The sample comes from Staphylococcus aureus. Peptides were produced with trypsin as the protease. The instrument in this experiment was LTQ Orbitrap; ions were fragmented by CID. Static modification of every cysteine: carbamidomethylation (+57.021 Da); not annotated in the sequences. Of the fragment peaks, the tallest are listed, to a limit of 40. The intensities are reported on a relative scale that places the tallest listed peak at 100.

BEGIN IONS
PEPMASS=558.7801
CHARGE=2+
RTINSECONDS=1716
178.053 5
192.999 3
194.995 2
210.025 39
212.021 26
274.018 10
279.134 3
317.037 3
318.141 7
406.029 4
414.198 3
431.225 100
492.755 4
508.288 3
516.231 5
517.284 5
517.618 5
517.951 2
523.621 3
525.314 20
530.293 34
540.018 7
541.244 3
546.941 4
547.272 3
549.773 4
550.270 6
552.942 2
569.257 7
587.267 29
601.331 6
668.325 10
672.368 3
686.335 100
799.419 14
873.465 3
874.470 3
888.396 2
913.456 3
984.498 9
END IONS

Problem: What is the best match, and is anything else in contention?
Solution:
- EVSEAAVLNAN, very strong, 99%

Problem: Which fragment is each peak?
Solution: 318.141 y3; 414.198 y4-NH3; 431.225 y4; 516.231 b5; 530.293 y5; 549.773 parent-H2O++; 550.270 parent-NH3++; 569.257 b6-H2O; 587.267 b6; 601.331 y6; 668.325 b7-H2O; 672.368 y7; 686.335 b7; 799.419 b8; 913.456 b9; 984.498 b10

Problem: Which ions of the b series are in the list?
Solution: b5, b6, b7, b8, b9 and b10.

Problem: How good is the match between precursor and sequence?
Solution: theoretical_mz=558.7802; error=-0.2 ppm.

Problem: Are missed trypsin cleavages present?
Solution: None were missed.